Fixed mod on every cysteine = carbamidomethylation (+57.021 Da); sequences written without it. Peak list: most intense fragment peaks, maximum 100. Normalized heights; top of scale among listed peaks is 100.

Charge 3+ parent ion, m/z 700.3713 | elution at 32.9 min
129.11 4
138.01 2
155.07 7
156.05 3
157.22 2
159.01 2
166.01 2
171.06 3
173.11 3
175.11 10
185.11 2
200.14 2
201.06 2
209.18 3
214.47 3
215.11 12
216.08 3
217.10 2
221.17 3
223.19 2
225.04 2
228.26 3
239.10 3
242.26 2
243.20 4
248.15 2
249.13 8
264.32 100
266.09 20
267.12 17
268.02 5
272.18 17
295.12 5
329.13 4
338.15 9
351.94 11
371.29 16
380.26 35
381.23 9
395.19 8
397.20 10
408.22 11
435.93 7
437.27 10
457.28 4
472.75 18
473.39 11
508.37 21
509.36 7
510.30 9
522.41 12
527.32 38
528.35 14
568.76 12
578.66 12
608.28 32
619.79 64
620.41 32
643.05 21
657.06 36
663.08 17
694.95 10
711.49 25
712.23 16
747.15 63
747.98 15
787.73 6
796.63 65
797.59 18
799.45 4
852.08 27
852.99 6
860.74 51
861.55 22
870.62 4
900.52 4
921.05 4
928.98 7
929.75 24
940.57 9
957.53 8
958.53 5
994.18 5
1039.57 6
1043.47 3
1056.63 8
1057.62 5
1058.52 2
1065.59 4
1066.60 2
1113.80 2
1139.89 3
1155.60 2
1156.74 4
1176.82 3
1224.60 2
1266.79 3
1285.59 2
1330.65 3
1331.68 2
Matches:
* IEHQVAHEVVSEVDVRPR (firm, 99%)
Theoretical neutral mass: 2098.0919 Da
Matched intensity: 58%
Organism: Mycolicibacterium smegmatis
Order not shown by the fragments: V13-D14, V15-R16
What each peak is:
| m/z | ion |
|---|---|
| 175.11 | y1 |
| 272.18 | y2 |
| 527.32 | y4 |
| 264.32 | y4++ |
| 371.29 | y6++ |
| 870.62 | y7 |
| 435.93 | y7++ |
| 957.53 | y8 |
| 1056.63 | y9 |
| 1155.60 | y10 |
| 578.66 | y10++ |
| 643.05 | y11++ |
| 711.49 | y12++ |
| 747.15 | y13++ |
| 796.63 | y14++ |
| 860.74 | y15++ |
| 928.98 | y16++ |
| 619.79 | y16+++ |
| 663.08 | y17+++ |
| 243.20 | b2 |
| 380.26 | b3 |
| 508.37 | b4 |
| 408.22 | b7++ |
| 472.75 | b8++ |
| 1043.47 | b9 |
| 522.41 | b9++ |
| 510.30 | y4-NH3 |
| 940.57 | y8-NH3 |
| 215.11 | a2 or y3++ |
| 381.23 | b3 iso1 |
| 528.35 | y4 iso1 |
| 958.53 | y8 iso1 |
| 1057.62 | y9 iso1 |

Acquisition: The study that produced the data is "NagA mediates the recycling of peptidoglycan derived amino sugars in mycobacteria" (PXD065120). Origin (species): Mycolicibacterium smegmatis. Whole-cell proteomics of Mycobacterium smegmatis wild type and a nagA deletion mutant grown in 7H9 medium to mid-exponential phase. The study asks how loss of the GlcNAc-6-P deacetylase NagA changes cell wall related protein abundance. Sample details: material: whole cells; medium: Middlebrook 7H9; time: mid-exponential phase (OD600 0.8); genotype: wild type. Proteolysis was carried out with trypsin. For these measurements the instrument was Orbitrap Fusion. MS2 resolution: low (0.5 m/z tolerance).